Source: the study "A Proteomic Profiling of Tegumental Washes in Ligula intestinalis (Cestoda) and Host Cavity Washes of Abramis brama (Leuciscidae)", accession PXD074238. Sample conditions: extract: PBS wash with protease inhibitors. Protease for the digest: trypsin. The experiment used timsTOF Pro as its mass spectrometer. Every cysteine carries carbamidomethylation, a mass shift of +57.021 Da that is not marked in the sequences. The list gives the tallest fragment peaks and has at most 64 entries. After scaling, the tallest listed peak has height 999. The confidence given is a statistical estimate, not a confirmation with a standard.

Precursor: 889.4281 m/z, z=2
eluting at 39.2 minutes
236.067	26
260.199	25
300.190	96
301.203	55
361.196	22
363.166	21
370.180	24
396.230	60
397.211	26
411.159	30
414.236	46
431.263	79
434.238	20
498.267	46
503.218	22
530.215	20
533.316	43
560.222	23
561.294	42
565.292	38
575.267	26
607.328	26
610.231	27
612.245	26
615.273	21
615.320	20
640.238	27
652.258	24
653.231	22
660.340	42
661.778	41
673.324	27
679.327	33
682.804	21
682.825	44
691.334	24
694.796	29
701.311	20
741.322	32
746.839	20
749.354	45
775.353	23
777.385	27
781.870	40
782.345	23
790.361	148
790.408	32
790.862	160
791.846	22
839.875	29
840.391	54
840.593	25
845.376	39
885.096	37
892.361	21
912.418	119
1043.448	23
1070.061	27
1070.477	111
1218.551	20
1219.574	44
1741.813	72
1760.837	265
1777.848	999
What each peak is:
260.199,y2 +LK
431.263,y4 +GN
660.340,y6 +ND
775.353,y7 +D
912.418,y8 +H
1070.477,y10 +SA
682.825,y12++ +FF
790.361,y14++ +TN
300.190,b3 +VVT
414.236,b4 +N
561.294,b5 +F
396.230,b4-H2O
397.211,b4-NH3
691.334,b6-NH3
777.385,b7-H2O
1777.848,precursor
363.166,internal TNF
790.862,y14++ isotope
Best match: VVTNFFSAHDNDGNLK [99%]
Formula: C78H116N22O26
Error: -0.8 ppm
Matched intensity: 56%
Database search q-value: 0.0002
Neutral mass: 1776.842 Da
Residues the ladder does not order: S7-A8, N11-D12, G13-N14, L15-K16